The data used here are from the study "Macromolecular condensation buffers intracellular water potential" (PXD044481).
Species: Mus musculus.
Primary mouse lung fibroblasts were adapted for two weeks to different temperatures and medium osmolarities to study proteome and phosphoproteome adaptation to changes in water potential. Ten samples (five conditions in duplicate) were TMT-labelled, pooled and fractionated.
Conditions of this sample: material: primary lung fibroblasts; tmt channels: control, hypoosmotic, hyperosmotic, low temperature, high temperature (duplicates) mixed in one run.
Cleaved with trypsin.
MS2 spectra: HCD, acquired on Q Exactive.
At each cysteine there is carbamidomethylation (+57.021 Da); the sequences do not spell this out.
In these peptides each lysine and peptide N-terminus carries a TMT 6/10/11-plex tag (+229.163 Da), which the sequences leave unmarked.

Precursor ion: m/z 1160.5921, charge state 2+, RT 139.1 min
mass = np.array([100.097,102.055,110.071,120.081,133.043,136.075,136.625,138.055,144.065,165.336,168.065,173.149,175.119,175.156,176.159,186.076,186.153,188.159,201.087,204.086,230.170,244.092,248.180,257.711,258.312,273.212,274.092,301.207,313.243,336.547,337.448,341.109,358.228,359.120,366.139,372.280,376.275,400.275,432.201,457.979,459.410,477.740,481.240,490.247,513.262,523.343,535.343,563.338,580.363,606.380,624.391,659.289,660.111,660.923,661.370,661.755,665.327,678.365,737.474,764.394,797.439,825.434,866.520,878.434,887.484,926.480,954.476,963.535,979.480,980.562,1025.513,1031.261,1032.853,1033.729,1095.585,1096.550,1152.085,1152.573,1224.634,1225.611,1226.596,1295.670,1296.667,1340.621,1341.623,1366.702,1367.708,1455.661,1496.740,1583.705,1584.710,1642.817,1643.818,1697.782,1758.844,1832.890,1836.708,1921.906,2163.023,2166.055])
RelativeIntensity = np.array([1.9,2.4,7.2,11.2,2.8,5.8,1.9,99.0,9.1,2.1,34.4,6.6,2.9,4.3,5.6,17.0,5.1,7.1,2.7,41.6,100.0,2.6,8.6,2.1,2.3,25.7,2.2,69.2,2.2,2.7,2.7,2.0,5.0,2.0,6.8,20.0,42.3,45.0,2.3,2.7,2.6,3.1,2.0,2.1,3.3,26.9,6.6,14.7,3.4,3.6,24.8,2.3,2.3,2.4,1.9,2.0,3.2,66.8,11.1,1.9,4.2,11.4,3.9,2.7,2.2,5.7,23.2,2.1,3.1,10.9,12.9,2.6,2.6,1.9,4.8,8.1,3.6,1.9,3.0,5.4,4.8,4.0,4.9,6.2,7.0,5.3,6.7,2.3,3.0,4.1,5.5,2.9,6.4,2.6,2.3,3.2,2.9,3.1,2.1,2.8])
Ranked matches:
1. AVYDFEAAEDNELTFK	secure
Elemental formula: C100[13C]8H160N20[15N]2O34
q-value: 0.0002
Observed mass: 2319.170 Da
Order not fixed by the main ion series: none
Fragment assignments: intact tag at 230.17, b1 at 301.21, b4 at 678.37, b2 at 400.28, y1 at 376.28, y2 at 523.34, a1 at 273.21, y3 at 624.39, b6 at 954.48, a2 at 372.28, b3 at 563.34, b7 at 1025.51, b5 at 825.43, F immonium at 120.08, y4 at 737.47, y6 at 980.56, b8 at 1096.55, b10 M+1 at 1341.62, y10 M+1 at 1367.71, a3 at 535.34, b10 at 1340.62, Y immonium at 136.08, a6 at 926.48, b12 M+1 at 1584.71, y10 at 1366.70, y9 M+1 at 1296.67, y7 at 1095.59, a5 at 797.44, b12 at 1583.71, y9 at 1295.67, y5 at 866.52, y3-H2O at 606.38, p-NH3^2 at 1152.09, y8 at 1224.63, y12 at 1642.82, internal EA at 201.09, internal NE at 244.09, E immonium at 102.06, y6-NH3 at 963.54, internal EDN-H2O at 341.11, internal EDN at 359.12